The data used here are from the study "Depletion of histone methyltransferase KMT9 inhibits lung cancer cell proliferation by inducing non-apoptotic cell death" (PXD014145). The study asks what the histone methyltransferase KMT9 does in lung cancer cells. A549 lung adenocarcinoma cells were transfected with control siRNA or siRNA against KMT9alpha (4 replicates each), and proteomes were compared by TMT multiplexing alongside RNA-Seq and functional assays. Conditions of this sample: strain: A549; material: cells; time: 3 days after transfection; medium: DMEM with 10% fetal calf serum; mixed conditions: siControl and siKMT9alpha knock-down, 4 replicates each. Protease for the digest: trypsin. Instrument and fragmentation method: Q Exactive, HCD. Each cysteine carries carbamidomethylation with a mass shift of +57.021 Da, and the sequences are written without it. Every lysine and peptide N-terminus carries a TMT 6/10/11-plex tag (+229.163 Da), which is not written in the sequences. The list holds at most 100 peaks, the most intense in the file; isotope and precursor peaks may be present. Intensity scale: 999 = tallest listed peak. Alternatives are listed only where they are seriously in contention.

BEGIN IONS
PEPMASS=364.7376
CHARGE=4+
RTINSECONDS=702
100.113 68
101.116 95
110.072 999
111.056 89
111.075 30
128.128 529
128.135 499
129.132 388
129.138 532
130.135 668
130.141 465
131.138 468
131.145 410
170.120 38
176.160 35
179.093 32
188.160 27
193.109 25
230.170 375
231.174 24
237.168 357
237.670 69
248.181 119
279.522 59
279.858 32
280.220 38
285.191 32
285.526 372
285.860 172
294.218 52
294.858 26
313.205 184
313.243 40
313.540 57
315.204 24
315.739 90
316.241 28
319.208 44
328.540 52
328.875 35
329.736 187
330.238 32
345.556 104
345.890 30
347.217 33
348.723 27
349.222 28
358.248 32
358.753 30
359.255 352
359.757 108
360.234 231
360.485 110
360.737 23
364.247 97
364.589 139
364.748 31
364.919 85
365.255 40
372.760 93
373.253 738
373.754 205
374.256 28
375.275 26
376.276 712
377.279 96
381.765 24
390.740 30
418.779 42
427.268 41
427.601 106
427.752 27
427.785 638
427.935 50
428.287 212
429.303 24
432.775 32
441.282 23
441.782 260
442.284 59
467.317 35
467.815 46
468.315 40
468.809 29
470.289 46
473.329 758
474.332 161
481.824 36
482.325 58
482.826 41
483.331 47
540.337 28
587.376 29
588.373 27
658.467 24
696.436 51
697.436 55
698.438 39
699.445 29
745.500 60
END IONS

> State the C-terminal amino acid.
Lysine (K)

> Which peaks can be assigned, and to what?
imm(H) (110.072) | imm(H) isotope (111.075) | tag reporter (128.128) | tag reporter (128.135) | tag reporter (129.132) | tag reporter (129.138) | tag reporter (130.135) | tag reporter (130.141) | tag reporter (131.138) | tag reporter (131.145) | tag ion (230.170) | tag ion isotope (231.174) | y2²⁺ (237.168) | y2²⁺ isotope (237.670) | b1²⁺ (294.218) | b4³⁺ (294.858) | b5³⁺ (328.540) | b5³⁺ isotope (328.875) | b2²⁺ (329.736) | b2²⁺ isotope (330.238) | y4-H2O²⁺ (347.217) | p-H2O⁴⁺ (360.234) | p-H2O⁴⁺ isotope (360.485) | p-H2O⁴⁺ 2nd isotope (360.737) | b3²⁺ (373.253) | b3²⁺ isotope (373.754) | b3²⁺ 2nd isotope (374.256) | y1 (376.276) | y1 isotope (377.279) | b4-H2O²⁺ (432.775) | b4²⁺ (441.782) | b4²⁺ isotope (442.284) | y2 (473.329) | y2 isotope (474.332) | b2 (658.467) | b3 (745.500)

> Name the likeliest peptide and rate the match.
KASHTPK, probability 0.99